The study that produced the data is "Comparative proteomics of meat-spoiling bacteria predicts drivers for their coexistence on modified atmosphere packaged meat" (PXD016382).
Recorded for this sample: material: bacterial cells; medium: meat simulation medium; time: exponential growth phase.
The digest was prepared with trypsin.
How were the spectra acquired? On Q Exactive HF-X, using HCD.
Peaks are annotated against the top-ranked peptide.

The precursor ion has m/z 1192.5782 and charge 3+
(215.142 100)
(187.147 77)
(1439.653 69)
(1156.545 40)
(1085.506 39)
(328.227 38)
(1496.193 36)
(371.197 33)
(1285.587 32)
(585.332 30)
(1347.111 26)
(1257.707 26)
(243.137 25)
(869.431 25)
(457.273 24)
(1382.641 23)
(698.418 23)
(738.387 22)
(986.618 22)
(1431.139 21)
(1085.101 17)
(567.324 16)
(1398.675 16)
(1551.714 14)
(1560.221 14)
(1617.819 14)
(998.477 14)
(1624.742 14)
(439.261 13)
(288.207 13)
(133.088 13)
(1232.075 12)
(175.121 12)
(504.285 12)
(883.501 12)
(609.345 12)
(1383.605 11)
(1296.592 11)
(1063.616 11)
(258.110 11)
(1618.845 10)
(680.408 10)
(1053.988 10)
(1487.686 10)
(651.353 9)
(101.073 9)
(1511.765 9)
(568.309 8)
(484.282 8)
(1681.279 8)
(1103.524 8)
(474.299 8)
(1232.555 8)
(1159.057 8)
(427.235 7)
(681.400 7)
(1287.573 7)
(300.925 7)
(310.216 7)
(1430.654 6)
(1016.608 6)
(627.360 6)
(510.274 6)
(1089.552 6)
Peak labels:
m/z 215.14: b2
m/z 187.15: a2
m/z 1439.65: y25^2+
m/z 1156.55: y10
m/z 1085.51: y9
m/z 328.23: b3
m/z 1496.19: y26^2+
m/z 371.20: internal-LEQ
m/z 1285.59: y11
m/z 585.33: b5
m/z 1347.11: y23^2+
m/z 243.14: internal-LE
m/z 869.43: y7
m/z 457.27: b4
m/z 1382.64: y24^2+
m/z 698.42: b6
m/z 738.39: y6
m/z 1431.14: y25-17^2+
m/z 567.32: b5-18
m/z 1398.68: y12
m/z 1551.71: y27-17^2+
m/z 1560.22: y27^2+
m/z 998.48: y8
m/z 1624.74: y28^2+
m/z 439.26: b4-18
m/z 288.21: y2
m/z 1232.08: y21^2+
m/z 175.12: y1
m/z 504.29: y4
m/z 883.50: b8
m/z 1296.59: y22^2+
m/z 258.11: internal-EQ
m/z 680.41: b6-18
m/z 1053.99: y18^2+
m/z 1487.69: y26-17^2+
m/z 651.35: y5
m/z 101.07: imm Q
m/z 1511.77: y13
m/z 568.31: b5-17
m/z 484.28: internal-LLEQ
m/z 1103.52: y19^2+
m/z 427.24: internal-QINA
m/z 310.22: b3-18
m/z 1430.65: y25-18^2+
Best match: TLLEQINATEEQVNHNDDLLEASEMSFSELR (99%)
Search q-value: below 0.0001; Precursor neutral mass: 3574.713 Da; Order taken from the database: T1-L2, E11-Q12, N14-D18, S28-E29